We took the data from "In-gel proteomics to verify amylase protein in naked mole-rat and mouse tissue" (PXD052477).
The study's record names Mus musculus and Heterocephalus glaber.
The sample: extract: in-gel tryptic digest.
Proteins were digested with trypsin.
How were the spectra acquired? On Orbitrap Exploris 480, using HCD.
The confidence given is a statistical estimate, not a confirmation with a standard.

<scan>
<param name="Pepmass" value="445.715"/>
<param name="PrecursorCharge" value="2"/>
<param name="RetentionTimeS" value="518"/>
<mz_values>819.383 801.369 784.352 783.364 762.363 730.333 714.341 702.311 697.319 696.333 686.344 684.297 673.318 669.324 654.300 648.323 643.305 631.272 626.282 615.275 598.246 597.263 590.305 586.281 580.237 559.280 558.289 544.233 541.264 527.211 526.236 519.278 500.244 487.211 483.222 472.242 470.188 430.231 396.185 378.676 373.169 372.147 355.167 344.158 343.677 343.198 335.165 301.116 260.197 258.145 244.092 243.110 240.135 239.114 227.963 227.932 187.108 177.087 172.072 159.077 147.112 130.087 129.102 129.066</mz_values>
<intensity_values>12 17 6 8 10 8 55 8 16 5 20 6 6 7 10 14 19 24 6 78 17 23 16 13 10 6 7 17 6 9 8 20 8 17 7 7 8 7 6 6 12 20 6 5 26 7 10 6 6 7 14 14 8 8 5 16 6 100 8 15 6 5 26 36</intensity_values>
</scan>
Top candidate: AGNEKDVSA [near certain, 99%]
PTMs: none
Theoretical neutral mass: 889.4141 Da
Protein match: Hsp90 co-chaperone Cdc37 (Cdc37, Q61081)
Residues: 371-379
Residues the ladder does not order: none
Marked peaks: y2 (177.087) | b6 (615.275) | b7 (714.341) | b2 (129.066) | b6-H2O (597.263) | b4 (372.147) | y5 (519.278) | a7 (686.344) | internal-NEKD (487.211) | b8 (801.369) | b6-NH3 (598.246) | b7-NH3 (697.319) | y2-H2O (159.077) | b3 (243.110) | y6 (648.323) | internal-NE (244.092) | y8 (819.383) | y4-H2O (373.169) | y7 (762.363) | b5 (500.244) | internal-GN (172.072) | b8-H2O (783.364) | b5-NH3 (483.222) | internal-EKDV (472.242) | internal-KDV (343.198) | y3-H2O (258.145) | internal-KDVS (430.231) | internal-GNE (301.116) | b8-NH3 (784.352) | internal-VS (187.108) | b7-H2O (696.333) | a4 (344.158)